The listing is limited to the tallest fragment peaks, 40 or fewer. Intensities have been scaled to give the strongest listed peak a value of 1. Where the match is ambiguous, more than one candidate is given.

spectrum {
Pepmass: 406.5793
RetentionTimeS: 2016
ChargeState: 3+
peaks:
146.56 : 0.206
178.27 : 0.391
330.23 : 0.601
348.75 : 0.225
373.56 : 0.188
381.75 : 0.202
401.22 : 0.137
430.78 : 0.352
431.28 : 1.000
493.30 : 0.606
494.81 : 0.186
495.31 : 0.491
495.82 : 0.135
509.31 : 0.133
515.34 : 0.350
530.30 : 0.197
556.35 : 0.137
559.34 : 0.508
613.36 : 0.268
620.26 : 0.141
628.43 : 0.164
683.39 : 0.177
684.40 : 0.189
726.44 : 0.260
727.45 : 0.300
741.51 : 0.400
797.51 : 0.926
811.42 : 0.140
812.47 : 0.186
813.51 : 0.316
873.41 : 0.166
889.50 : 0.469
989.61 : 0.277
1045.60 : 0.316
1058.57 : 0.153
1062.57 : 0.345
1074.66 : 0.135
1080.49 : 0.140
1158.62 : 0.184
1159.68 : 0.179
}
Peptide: RRYLRVQQV
Match confidence: very strong, 99%
Chemical formula: C53H92N20O13 | Calculated monoisotopic mass: 1216.7153 Da | Intensity explained: 45% | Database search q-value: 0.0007 | Protein match: NF-kappa-B inhibitor-like protein 1 (NFKBIL1, Q9UBC1) | Location: 331-339 | Protein's organism: Homo sapiens
Peak annotations: 330.23: c2+, 381.75: c5++, 431.28: c6++, 493.30: c3+, 495.31: c7++, 559.34: c8++, 613.36: z5+, 726.44: z6+, 727.45: b5-H2O+, 889.50: z7+, 989.61: c7+, 1045.60: z8+

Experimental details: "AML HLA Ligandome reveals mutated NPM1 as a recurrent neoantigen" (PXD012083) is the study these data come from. Organism of origin: Homo sapiens. Conditions of this sample: clinical group: acute myeloid leukemia; extract: HLA-bound peptides (immunoprecipitation). Protease treatment was omitted before the peptides were measured. Fragmentation was carried out by EThcD.